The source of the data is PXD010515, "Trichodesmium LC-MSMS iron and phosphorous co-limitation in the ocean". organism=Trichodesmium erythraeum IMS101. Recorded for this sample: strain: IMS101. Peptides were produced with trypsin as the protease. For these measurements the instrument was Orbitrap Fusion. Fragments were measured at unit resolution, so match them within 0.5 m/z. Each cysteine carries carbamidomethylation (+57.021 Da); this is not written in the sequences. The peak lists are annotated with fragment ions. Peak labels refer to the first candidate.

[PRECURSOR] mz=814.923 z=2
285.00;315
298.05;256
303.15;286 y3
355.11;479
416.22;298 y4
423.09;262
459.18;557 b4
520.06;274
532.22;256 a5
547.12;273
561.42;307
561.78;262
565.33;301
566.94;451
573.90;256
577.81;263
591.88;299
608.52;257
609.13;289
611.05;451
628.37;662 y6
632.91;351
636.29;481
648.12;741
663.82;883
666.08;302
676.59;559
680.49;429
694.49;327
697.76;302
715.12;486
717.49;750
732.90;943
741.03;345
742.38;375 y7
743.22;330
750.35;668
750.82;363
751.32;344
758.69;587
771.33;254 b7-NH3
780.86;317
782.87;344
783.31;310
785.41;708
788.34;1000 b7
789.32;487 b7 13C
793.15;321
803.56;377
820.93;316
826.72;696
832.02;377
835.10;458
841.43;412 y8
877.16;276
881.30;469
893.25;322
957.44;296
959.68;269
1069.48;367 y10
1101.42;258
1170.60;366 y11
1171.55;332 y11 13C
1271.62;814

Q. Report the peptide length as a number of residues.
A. Peptide length = 15 residues.

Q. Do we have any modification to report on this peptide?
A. Yes, the peptide has cyclisation to pyroglutamate on the N-terminus.

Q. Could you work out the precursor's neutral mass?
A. Neutral mass = 2 × (m/z − 1.00728) = 1627.831 Da.

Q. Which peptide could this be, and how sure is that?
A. (pyro)-QPLHTLDVNPDIAGR
Chance of being right: 99%

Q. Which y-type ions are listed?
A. y3, y4, y6, y7, y8, y10 and y11.

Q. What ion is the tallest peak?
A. m/z 788.34 represents b7, namely the first 7 residues (QPLHTLD), charge 1+.